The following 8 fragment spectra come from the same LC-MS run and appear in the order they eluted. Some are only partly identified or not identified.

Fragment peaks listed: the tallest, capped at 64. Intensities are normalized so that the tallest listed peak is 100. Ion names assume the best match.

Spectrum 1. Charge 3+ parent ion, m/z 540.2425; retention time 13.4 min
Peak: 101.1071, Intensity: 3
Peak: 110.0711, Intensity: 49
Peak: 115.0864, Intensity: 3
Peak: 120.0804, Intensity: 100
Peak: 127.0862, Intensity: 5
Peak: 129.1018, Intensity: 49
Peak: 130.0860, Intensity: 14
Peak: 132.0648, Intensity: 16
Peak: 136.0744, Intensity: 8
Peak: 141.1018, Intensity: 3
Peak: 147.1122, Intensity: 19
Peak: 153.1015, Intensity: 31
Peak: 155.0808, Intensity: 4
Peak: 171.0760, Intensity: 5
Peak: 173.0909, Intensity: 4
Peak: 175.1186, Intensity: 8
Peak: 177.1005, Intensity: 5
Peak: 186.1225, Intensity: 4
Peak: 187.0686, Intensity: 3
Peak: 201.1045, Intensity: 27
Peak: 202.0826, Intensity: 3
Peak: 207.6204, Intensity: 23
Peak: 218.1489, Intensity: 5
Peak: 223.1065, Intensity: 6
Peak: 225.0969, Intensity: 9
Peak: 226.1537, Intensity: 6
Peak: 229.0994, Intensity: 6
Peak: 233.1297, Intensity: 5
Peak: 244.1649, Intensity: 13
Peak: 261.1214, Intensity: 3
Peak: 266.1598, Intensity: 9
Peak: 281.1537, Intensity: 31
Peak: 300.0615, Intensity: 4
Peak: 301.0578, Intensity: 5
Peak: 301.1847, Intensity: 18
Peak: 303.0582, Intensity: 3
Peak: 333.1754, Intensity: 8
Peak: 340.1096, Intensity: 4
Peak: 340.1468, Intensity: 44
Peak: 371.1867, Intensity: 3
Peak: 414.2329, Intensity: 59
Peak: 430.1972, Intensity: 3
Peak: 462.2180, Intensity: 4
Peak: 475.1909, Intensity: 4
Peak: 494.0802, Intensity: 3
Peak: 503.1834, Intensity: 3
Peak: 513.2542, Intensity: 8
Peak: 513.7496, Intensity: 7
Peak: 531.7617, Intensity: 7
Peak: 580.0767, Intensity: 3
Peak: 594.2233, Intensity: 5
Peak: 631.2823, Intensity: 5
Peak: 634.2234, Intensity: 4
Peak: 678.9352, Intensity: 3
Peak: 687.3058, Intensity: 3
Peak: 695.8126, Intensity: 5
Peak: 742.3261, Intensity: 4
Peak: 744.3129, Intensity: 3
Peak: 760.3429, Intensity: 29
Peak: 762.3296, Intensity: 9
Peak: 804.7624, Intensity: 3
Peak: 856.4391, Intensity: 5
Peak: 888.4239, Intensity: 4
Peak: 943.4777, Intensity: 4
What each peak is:
y1 +K 147.11
y3 +GE 333.18
y4 +E 462.22
y7 +PSN 760.34
y9 2+ +HK 513.25
y12 2+ +SYD 695.81
b2 +[Delta:H(2)C(2)]-AM 229.10
b5 +SYD 594.22
y1-H2O 129.10
y1-NH3 130.09
y12-NH3 2+ 687.31
a2 201.10
internal-SYDH 503.18
K immonium 101.11
H immonium 110.07
Y immonium 136.07
Candidate sequences:
#1 [Delta:H(2)C(2)]-AMSYDHKPSNEGEK: low, 40%
#2 anything else: low, 60%

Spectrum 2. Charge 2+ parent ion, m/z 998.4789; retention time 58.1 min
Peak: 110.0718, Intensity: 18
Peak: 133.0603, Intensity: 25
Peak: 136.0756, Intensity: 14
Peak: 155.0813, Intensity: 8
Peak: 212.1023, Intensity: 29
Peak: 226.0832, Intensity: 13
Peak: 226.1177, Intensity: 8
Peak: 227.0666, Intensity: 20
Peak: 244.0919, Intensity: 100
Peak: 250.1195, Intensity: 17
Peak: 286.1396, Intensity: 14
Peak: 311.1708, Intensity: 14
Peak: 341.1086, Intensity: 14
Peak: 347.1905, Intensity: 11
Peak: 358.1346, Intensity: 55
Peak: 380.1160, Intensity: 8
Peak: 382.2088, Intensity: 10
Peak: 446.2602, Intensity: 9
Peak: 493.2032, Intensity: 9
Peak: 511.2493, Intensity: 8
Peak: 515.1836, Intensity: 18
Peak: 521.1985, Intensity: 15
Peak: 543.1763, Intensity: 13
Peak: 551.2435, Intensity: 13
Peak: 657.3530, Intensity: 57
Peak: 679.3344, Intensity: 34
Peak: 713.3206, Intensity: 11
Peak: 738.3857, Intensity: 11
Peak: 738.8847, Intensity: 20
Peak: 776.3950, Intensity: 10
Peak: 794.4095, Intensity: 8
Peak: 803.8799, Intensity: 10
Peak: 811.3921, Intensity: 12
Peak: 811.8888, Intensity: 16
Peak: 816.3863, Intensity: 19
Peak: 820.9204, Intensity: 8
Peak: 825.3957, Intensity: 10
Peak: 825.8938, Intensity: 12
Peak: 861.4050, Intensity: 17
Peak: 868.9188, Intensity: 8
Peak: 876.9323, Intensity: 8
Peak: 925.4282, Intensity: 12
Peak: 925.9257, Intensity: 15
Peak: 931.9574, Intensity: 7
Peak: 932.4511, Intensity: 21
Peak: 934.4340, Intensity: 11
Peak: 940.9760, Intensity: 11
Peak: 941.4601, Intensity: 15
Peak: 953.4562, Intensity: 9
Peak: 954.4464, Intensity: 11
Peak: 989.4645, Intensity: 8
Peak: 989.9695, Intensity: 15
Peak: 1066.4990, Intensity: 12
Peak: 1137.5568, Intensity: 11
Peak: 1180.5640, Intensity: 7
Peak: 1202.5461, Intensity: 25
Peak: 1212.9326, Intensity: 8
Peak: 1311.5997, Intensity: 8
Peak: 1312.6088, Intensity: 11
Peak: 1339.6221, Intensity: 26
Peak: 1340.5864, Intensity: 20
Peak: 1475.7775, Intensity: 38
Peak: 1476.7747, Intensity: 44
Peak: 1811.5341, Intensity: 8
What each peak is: nothing assigned
Candidate sequences: no peptide assigned

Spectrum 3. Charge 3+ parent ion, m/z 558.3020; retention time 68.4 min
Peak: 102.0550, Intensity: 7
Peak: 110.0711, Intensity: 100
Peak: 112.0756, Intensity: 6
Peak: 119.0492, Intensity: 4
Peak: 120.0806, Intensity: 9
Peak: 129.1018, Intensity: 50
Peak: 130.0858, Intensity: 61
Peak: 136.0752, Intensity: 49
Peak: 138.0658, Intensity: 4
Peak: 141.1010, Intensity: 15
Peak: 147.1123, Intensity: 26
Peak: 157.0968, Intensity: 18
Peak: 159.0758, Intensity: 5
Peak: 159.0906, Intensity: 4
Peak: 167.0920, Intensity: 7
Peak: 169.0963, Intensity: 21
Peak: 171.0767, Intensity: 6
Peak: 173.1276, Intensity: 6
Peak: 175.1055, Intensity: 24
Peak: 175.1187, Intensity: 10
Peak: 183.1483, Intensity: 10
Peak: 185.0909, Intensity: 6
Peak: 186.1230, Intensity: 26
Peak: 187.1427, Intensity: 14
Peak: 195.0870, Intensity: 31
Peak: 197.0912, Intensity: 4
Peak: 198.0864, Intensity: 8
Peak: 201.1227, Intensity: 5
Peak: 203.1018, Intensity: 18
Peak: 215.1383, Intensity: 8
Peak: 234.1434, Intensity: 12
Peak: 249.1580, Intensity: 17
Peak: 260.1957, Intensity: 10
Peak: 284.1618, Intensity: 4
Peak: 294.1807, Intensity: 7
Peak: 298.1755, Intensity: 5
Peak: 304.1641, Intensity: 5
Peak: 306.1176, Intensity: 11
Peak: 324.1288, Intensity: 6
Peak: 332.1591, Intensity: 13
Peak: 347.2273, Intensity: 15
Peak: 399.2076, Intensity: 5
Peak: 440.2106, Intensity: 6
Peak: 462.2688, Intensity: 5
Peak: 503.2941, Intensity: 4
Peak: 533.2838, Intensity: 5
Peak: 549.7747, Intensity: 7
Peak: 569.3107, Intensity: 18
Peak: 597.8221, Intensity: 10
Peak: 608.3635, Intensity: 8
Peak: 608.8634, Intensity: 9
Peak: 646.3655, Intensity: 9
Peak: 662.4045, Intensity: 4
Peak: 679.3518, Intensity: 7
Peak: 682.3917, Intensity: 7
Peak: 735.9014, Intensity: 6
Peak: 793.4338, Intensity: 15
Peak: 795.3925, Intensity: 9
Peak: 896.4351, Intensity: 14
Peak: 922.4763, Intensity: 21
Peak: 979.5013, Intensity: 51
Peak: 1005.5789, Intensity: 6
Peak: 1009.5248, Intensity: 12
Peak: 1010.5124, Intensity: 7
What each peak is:
y1 +K 147.11
y2 +L 260.20
y3 +S 347.23
y7 795.39
y8 +T 896.44
y9 +L 1009.52
y10 2+ +K[Carbamidomethyl] 597.82
y11 2+ +Y 679.35
y12 2+ +L 735.90
b2 +TT 203.10
y1-H2O 129.10
y1-NH3 130.09
y8-NH3 2+ 440.21
b2-H2O 185.09
b3-H2O 298.18
a2 175.11
internal-LYK[Carbamidomethyl] 462.27
Y immonium 136.08
Candidate sequences:
#1 TTLYK[Carbamidomethyl]LTGNNYSLK: moderate, 75%
#2 anything else: very low, 25%

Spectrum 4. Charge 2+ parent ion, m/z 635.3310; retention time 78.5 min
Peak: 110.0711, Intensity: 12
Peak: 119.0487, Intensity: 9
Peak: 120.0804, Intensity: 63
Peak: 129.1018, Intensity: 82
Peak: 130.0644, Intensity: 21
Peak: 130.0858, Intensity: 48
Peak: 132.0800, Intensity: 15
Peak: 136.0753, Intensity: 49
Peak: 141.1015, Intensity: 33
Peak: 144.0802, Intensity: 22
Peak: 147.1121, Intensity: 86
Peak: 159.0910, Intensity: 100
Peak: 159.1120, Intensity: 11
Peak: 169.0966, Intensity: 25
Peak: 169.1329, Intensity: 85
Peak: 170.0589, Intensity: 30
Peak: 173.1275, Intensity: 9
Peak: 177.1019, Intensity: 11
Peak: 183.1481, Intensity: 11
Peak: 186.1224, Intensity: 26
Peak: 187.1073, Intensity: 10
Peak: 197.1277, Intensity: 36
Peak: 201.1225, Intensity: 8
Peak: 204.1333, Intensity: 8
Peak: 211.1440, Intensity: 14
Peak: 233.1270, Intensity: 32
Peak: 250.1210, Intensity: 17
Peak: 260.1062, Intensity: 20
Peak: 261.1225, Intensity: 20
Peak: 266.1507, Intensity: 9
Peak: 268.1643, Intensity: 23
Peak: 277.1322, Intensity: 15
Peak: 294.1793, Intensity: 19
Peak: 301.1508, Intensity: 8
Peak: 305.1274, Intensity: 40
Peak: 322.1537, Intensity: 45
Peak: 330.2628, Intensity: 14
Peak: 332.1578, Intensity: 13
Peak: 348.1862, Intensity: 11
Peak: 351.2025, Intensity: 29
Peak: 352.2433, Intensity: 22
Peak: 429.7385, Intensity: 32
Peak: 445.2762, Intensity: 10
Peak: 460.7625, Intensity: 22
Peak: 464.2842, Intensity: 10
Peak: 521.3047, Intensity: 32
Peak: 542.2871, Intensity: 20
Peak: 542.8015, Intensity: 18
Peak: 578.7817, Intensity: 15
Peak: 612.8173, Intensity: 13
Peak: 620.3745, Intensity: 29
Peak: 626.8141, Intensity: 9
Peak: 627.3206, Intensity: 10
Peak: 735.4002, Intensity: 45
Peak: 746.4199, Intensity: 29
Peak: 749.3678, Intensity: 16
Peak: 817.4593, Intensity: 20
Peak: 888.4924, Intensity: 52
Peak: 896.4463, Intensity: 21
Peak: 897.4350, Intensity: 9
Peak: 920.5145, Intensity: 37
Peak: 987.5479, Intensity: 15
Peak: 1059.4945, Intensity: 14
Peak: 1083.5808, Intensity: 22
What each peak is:
y1 +K 147.11
y2 +F 294.18
y3 +G 351.20
y4 +L 464.28
y5 +G 521.30
y6 +V 620.37
y7 +D 735.40
y8 +K[Carbamidomethyl] 920.51
y8 2+ 460.76
y9 +Y 1083.58
y9 2+ 542.29
b5 749.37
y1-H2O 129.10
y1-NH3 130.09
a2 322.15
precursor-NH3 2+ 626.81
internal-K[Carbamidomethyl]D 301.15
F immonium 120.08
Y immonium 136.08
W immonium 159.09
precursor-NH3 2+ iso1 627.32
Candidate sequences:
#1 WYK[Carbamidomethyl]DVGLGFK: moderate, 75%
#2 anything else: very low, 25%

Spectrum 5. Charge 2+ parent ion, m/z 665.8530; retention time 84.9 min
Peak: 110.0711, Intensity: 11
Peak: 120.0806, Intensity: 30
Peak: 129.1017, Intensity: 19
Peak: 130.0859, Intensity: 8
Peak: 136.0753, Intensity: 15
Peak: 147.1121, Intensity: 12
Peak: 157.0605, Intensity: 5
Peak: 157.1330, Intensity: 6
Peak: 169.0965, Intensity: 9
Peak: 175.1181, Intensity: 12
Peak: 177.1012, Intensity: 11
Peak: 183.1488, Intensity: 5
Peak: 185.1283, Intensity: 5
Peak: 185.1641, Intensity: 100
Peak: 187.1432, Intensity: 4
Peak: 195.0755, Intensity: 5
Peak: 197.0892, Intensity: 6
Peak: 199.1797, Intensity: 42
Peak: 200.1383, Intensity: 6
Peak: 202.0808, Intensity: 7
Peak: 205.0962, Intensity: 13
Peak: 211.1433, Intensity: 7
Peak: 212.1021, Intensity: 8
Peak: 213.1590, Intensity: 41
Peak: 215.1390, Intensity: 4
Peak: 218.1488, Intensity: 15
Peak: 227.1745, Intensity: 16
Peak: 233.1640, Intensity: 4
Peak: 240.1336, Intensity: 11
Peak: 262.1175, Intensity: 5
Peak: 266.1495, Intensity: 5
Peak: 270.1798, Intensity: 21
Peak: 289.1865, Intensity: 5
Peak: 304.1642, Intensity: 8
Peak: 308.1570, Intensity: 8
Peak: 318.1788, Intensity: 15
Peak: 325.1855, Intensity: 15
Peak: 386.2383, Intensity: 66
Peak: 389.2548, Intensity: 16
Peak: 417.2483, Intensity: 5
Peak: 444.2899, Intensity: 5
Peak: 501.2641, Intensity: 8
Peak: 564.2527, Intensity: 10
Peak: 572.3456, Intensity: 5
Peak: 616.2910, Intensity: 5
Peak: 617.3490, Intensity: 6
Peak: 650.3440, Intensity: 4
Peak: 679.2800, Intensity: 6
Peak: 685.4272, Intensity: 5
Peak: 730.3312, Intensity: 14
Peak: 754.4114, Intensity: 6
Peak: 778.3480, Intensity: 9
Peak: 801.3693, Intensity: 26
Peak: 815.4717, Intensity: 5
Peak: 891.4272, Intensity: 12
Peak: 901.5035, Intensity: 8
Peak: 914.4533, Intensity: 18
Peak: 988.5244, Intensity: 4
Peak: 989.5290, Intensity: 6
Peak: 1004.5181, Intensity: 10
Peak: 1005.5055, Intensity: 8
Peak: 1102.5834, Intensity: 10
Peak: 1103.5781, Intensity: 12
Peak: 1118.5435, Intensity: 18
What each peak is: nothing assigned
Candidate sequences: unidentified

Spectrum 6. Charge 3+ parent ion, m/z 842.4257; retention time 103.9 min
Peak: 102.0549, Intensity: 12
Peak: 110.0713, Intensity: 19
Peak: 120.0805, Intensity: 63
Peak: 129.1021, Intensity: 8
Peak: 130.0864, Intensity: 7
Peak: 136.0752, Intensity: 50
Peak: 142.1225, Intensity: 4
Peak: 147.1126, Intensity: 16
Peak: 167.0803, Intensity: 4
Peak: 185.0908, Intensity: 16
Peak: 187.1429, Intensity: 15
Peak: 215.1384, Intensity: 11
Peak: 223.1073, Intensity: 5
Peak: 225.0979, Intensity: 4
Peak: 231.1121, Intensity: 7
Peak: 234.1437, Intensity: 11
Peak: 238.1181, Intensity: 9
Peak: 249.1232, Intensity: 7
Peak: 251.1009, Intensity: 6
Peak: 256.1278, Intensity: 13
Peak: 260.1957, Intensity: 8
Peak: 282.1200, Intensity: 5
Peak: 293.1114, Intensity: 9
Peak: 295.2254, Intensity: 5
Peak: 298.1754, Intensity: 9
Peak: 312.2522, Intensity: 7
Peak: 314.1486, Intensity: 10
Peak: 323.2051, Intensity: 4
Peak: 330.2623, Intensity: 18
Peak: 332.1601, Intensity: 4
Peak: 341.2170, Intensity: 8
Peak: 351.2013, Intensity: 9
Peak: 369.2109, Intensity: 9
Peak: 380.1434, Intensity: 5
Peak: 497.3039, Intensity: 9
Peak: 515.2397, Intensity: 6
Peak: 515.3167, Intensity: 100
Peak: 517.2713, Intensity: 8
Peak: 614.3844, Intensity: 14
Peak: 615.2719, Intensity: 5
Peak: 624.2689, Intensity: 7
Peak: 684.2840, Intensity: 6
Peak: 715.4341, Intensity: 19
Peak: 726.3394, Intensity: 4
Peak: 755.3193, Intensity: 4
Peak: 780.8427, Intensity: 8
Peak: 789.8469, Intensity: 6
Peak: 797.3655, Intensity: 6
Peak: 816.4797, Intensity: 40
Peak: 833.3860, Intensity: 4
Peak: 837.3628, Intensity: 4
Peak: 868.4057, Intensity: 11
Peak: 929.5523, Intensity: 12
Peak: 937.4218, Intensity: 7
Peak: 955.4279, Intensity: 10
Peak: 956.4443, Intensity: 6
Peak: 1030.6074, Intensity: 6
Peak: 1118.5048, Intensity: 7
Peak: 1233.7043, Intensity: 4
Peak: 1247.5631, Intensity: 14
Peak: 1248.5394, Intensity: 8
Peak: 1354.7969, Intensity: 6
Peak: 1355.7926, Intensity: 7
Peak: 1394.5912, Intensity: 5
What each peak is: nothing assigned
Candidate sequences: no confident match

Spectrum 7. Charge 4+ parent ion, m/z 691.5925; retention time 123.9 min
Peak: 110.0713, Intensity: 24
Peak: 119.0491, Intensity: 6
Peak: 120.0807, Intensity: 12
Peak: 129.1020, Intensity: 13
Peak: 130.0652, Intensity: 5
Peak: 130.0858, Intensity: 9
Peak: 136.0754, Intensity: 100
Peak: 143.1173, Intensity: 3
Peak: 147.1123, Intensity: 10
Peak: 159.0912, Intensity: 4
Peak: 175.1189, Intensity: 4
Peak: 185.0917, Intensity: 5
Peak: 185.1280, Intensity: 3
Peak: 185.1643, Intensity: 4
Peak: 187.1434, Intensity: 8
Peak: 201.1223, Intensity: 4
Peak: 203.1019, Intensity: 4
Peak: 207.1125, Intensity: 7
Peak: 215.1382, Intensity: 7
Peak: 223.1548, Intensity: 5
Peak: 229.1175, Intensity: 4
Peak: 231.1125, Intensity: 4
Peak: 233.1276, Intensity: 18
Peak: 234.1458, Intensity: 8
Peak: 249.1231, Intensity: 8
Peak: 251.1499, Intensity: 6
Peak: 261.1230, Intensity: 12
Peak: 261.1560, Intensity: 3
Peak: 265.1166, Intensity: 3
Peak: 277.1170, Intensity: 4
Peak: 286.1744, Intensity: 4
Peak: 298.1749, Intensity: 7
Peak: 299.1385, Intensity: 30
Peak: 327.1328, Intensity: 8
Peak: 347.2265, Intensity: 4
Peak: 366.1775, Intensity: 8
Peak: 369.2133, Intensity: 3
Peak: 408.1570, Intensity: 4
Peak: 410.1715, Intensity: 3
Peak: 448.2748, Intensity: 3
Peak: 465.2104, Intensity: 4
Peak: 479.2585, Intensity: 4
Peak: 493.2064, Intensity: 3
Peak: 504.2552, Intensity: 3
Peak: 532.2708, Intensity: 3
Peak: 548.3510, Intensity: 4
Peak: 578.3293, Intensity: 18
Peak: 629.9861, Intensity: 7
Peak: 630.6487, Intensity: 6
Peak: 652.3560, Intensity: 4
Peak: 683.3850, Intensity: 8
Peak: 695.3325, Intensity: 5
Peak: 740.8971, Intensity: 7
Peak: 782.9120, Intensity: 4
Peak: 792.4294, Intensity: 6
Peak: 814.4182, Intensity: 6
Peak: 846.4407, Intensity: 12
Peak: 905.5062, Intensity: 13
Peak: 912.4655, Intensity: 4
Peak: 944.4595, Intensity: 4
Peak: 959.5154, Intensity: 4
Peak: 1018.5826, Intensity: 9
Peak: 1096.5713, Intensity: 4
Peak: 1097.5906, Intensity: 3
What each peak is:
y1 +K 147.11
y2 +S 234.15
y3 +L 347.23
y4 +T 448.27
y5 2+ +F 298.17
y6 +G 652.36
y8 +GH 846.44
y9 +L 959.52
y10 +H 1096.57
y12 2+ +RL 683.39
y1-H2O 129.10
y1-NH3 130.09
internal-TL-CO 187.14
internal-LS 201.12
internal-TL 215.14
internal-LH-CO 223.15
internal-FT-H2O 231.11
internal-YP-CO 233.13
internal-FT 249.12
internal-LH 251.15
internal-YP 261.12
H immonium 110.07
F immonium 120.08
Y immonium 136.08
Candidate sequences:
#1 YFASMAYPYMNGRLHLGHGFTLSK isolated at M+2: moderate, 80%
#2 YFASMAYPYMN[Deamidated]GRLHLGHGFTLSK isolated at M+1: very low, 5%
Either deamidation, or the instrument picked a heavier isotope.

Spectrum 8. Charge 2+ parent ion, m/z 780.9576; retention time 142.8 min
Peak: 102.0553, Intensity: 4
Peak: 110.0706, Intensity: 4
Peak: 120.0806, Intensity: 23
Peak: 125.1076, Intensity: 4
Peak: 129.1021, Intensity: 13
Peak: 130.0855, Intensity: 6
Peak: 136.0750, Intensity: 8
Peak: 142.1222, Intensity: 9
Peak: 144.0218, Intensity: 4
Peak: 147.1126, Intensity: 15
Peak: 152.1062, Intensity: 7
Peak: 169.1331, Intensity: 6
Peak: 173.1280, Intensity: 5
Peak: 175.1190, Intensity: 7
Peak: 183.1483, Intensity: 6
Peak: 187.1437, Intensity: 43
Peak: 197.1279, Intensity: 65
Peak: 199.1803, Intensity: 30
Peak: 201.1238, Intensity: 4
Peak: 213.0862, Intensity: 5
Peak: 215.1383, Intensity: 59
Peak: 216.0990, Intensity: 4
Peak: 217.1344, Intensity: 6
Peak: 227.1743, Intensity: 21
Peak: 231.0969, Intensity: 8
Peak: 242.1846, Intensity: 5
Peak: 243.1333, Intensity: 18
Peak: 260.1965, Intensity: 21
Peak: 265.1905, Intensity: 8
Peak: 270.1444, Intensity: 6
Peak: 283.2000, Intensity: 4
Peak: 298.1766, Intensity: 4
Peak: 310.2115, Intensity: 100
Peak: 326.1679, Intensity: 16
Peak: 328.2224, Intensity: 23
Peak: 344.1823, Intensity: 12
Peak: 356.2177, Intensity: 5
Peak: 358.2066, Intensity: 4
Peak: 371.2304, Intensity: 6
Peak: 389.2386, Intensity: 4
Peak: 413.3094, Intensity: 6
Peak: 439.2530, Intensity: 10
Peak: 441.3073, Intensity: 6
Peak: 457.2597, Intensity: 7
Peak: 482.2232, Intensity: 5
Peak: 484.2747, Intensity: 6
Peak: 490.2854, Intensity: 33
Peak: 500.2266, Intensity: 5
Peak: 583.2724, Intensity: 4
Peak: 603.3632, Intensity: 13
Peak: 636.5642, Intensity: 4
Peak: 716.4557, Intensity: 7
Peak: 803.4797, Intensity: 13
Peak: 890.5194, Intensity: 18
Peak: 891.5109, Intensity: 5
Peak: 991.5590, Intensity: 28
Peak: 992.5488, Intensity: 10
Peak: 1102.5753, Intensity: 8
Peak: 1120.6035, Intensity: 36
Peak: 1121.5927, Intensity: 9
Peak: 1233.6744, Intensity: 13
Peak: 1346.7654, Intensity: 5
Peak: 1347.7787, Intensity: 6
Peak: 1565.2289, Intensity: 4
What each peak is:
y1 +K 147.11
y2 +L 260.20
y4 +SE[Methyl] 490.29
y5 +I 603.36
y6 +L 716.46
y7 +S 803.48
y8 +S 890.52
y9 +T 991.56
y10 +E 1120.60
y11 +L 1233.67
y12 +L 1346.77
b2 +LT 215.14
b3 +L 328.22
b4 +L 441.31
y1-H2O 129.10
y1-NH3 130.09
y2-H2O 242.18
b2-H2O 197.13
b3-H2O 310.21
a2 187.14
a4 413.31
internal-SL-CO 173.13
internal-LL-CO 199.18
internal-SL 201.12
internal-ET-H2O 213.09
internal-LL 227.17
internal-ET 231.10
internal-LE 243.13
internal-LET-H2O 326.17
internal-LET 344.18
internal-LLE 356.22
E immonium 102.06
y12 iso1 1347.78
Candidate sequences:
#1 LTLLETSSLISE[Methyl]LK: very low, 35%
#2 anything else: moderate, 65%

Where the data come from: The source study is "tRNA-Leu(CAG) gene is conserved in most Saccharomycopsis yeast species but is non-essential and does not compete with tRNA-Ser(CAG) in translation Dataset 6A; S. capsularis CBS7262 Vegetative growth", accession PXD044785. Biological source: Saccharomycopsis capsularis. The study asks whether the conserved tRNA-Leu(CAG) gene in Saccharomycopsis yeasts causes CUG codons to be translated as leucine, particularly during sporulation. This dataset profiles the proteome of vegetatively grown S. capsularis CBS7262. One sample was analysed as a fractionated digest and as a whole cell lysate, to check CUG codon translation by mass spectrometry. Conditions of this sample: strain: CBS7262; material: cells; time: vegetative growth, 3 days; medium: YPD agar. Digestion of the proteins employed trypsin. These are HCD spectra acquired on Q Exactive.